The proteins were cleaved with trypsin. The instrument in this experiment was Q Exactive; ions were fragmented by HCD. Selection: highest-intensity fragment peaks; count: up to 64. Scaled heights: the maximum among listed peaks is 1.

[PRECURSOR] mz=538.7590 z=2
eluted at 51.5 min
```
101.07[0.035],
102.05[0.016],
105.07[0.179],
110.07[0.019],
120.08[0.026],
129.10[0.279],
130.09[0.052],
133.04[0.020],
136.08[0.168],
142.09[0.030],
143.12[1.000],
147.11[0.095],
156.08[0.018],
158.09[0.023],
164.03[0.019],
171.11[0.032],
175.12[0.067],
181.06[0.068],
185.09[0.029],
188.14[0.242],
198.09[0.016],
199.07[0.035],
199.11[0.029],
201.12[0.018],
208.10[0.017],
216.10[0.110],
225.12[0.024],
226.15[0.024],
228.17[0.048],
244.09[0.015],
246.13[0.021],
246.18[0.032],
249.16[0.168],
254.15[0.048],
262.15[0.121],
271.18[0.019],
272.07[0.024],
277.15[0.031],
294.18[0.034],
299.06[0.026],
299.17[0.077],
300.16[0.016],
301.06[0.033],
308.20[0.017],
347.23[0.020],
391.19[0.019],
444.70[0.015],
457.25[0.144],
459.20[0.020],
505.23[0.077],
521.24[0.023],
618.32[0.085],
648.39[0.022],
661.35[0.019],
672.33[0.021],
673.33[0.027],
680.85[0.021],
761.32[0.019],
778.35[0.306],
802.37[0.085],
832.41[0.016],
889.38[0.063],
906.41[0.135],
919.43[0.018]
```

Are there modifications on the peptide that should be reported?
Yes, the peptide has carbamidomethylation on the N-terminus and carbamidomethylation on C3.

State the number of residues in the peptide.
8 residues long.

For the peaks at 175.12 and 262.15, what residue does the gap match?
The match is serine (S): gap 87.03, residue mass 87.03.

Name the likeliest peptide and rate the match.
{"(cam)-LQC(cam)LNESR": "90%"}

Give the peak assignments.
175.12 y1 | 262.15 y2 | 391.19 y3 | 505.23 y4 | 618.32 y5 | 778.35 y6 | 906.41 y7 | 171.11 b1 | 299.17 b2 | 459.20 b3 | 158.09 y1-17 | 761.32 y6-17 | 889.38 y7-17 | 444.70 y7-18^2+ | 143.12 a1 | 271.18 a2 | 216.10 int NE-28 | 244.09 int NE | 101.07 imm(Q) | 102.05 imm(E) | 133.04 imm(C(cam))

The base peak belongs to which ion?
That's a1 at m/z 143.12, in other words the first residue (L), charge 1+, minus CO.

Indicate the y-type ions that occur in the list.
y1, y2, y3, y4, y5, y6 and y7.